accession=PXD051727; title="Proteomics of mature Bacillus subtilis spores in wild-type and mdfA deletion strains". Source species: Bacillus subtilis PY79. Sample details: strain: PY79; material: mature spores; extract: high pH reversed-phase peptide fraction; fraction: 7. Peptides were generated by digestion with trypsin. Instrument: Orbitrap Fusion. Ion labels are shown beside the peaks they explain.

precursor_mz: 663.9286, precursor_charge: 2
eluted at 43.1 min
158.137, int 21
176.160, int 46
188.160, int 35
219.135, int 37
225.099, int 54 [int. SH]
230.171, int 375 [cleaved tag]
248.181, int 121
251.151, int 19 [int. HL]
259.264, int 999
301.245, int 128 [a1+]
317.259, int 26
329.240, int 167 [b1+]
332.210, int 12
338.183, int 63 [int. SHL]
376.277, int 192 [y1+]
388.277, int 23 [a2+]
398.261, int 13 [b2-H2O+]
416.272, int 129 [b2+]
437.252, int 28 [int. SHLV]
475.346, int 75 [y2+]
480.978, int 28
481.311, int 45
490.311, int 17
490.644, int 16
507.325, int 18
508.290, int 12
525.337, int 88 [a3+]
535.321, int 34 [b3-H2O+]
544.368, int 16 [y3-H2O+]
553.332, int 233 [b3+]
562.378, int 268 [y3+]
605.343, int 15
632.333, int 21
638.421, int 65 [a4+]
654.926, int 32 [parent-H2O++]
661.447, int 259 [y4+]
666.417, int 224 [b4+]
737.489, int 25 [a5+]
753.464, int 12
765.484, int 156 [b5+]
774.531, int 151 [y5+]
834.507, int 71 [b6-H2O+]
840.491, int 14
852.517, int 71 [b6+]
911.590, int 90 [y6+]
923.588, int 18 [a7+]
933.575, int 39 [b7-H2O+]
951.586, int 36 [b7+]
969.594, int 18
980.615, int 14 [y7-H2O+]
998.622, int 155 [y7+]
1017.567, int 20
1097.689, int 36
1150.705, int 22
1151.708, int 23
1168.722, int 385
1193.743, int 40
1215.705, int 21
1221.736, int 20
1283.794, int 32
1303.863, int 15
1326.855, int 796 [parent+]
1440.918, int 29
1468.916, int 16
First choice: (+229.16)-VSHLVSVK(+229.16) 99%
Molecular formula: C55[13C]8H109N13[15N]2O15
Theoretical neutral mass: 1325.8437 Da
Precursor error: -0.8 ppm
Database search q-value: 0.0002
Source protein: Large ribosomal subunit protein uL30 (rpmD, P19947)
Protein positions: 50-57
Organism: Bacillus subtilis
Precursor neutral mass: 1325.843 Da
Stretches of unproven order: none